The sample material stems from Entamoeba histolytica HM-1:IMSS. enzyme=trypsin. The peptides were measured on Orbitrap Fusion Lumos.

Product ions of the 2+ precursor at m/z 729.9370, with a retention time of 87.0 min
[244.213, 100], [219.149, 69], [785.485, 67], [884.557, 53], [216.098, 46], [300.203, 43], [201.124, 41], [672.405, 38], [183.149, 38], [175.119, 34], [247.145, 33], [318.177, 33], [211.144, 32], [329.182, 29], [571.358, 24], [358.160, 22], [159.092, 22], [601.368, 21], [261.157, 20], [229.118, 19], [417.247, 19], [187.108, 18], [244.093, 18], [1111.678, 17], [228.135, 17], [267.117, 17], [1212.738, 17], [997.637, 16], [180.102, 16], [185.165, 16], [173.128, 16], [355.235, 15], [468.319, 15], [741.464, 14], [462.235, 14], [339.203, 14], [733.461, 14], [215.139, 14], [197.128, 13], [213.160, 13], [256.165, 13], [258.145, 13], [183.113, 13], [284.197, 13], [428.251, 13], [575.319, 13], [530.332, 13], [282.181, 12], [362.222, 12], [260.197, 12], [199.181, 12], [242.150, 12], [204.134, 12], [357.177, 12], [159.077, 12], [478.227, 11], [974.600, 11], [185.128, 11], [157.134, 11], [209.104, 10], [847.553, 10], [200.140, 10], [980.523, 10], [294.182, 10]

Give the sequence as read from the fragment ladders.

The neutral mass calculated from the precursor m/z 729.9370 and charge 2+ is 1457.859 Da.

Beginning at water plus a proton (19.018), read the y ions from the C-terminus:
y2 261.157: +242.139 = perhaps E + L/I, or K + N (order unknown)
y3 318.177: +57.020 = G
y4 417.247: +99.070 = V
y5 530.332: +113.085 = L/I
y6 601.368: +71.036 = A
y7 672.405: +71.037 = A
y8 785.485: +113.080 = L/I
y9 884.557: +99.072 = V
y10 997.637: +113.080 = L/I
y11 1111.678: +114.041 = N
y12 1212.738: +101.060 = T
Whole peptide (MH+) minus the last y ion: 246.13 = perhaps F + V (order unknown)

b ladder, starting at 1.007 for a proton, read from the N-terminus:
b2 247.145: +246.138 = perhaps F + V (order unknown)
b4 462.235: +215.090 = perhaps N + T, or Q + S (order unknown)
b5 575.319: +113.084 = L/I

From these steps alone: [246.138 Da]TNLVLAALVG[242.139 Da]. L stands for leucine or isoleucine, which have the same mass.

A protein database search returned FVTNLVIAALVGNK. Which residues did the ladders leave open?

246.138: FV, 246.137 by calculation
242.139: NK, 242.138 by calculation
Total: 1457.861 Da calculated, 1457.859 Da from the precursor.

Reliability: confident
Peaks accounted for: 261.157 y2, 318.177 y3, 417.247 y4, 530.332 y5, 601.368 y6, 672.405 y7, 785.485 y8, 884.557 y9, 997.637 y10, 1111.678 y11, 1212.738 y12, 247.145 b2, 462.235 b4, 575.319 b5, 219.149 a2, 256.165 internal IAA, 284.197 internal VIA, 329.182 internal TNL, 355.235 internal VIAA, 428.251 internal VTNL